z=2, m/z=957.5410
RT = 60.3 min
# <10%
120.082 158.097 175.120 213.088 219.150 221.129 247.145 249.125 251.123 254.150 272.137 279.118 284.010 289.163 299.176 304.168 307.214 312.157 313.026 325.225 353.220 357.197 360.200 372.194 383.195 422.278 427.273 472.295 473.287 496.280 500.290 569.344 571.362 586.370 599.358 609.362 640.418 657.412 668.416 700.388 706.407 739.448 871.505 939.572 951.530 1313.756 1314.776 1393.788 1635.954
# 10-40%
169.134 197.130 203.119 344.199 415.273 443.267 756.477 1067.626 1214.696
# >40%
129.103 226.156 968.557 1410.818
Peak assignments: internal PK = 226.16; y9 = 968.56; y13 = 1410.82; y7 = 756.48; internal PVF = 344.20; internal PV = 197.13; y11 = 1214.70; y10 = 1067.63; internal PV-CO = 169.13; internal PVFV = 443.27; internal PKPVFV = 668.42; a2 = 251.12; immonium F = 120.08; y6 = 657.41; b2 = 279.12; y5-NH3 = 569.34; y12 = 1313.76; y1 = 175.12; internal MPK = 357.20; internal PD = 213.09; internal VF-CO = 219.15; internal KPV = 325.23; internal KPVF = 472.30; y9-NH3 = 951.53; internal PKPV = 422.28; y3 = 360.20; internal VPD = 312.16; y4 = 473.29; internal PDVAL = 496.28; y8 = 871.51; y5 = 586.37; y13-NH3 = 1393.79; internal PDVA = 383.20; internal VF = 247.15; y15 = 1635.95; internal PDVALI = 609.36; y2-NH3 = 272.14; y7-NH3 = 739.45; b6 = 700.39; y2 = 289.16
Best match: FMPKPVFVPDVALIANR
Confidence: 99%
Chemical formula: C91H144N22O21S; Calculated monoisotopic mass: 1913.0597 Da; Matched intensity: 78%; Bonds covered: 14 of 16; Protein match: Protein O-linked-mannose beta-1,4-N-acetylglucosaminyltransferase 2 (POMGNT2, Q8NAT1); Species: Homo sapiens; Order not shown by the fragments: F1-M2, P3-K4

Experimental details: Material from Homo sapiens was analysed. Digestion of the proteins employed trypsin. Fragmentation type: HCD.